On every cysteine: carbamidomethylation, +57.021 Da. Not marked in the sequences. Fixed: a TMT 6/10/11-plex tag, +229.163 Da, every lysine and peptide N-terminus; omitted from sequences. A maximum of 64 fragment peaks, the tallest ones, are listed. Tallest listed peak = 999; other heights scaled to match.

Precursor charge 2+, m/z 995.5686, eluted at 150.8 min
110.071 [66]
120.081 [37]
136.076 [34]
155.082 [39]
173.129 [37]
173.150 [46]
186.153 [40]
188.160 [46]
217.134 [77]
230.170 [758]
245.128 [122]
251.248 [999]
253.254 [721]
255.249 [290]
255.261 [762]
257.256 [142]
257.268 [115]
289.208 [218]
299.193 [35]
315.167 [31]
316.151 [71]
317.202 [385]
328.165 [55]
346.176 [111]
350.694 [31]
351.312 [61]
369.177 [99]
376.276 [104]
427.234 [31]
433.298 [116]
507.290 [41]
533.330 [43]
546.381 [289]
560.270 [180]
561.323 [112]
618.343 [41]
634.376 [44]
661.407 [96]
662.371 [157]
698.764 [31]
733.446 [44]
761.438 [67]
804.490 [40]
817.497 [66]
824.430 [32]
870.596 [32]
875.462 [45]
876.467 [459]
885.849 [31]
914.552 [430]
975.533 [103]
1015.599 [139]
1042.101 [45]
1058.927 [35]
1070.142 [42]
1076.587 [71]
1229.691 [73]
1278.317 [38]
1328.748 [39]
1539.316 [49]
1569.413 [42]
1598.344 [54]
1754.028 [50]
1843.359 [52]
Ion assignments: 376.276 y1 +K | 433.298 y2 +G | 546.381 y3 +L | 661.407 y4 +D | 817.497 y6 +GV | 914.552 y7 +P | 1015.599 y8 +T | 1229.691 y10 +DV | 317.202 b1 +S | 561.323 b3 +PF | 662.371 b4 +T | 761.438 b5 +V | 876.467 b6 +D | 975.533 b7 +V | 1076.587 b8 +T | 289.208 a1 | 533.330 a3 | 634.376 a4 | 733.446 a5 | 316.151 internal TVD | 328.165 internal PFT-H2O | 346.176 internal PFT | 369.177 internal PGVD | 560.270 internal PFTVD | 120.081 immonium F | 230.170 whole tag
Candidates, best first:
  SPFTVDVTPGVDLGK (confidence 0.99)
Mods: only the fixed ones
Calculated monoisotopic mass: 1989.1188 Da
Precursor mass error: +1.9 ppm
Intensity explained: 49%
Bonds covered: 12 of 14
From protein: Calponin-homology (CH) domain-containing protein (MGAL_10B092334B, A0A8B6CEG0)
Protein positions: 898-912
Species: Mytilus galloprovincialis

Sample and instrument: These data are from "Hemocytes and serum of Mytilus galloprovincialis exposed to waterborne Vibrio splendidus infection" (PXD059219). Source organism: Mytilus galloprovincialis. Sample conditions: run type: fraction series; material: hemocytes; tmt mix: 5 control and 5 Vibrio splendidus infected pools; fraction: high pH fraction 6. Digestion: trypsin. The instrument was LTQ Orbitrap Elite.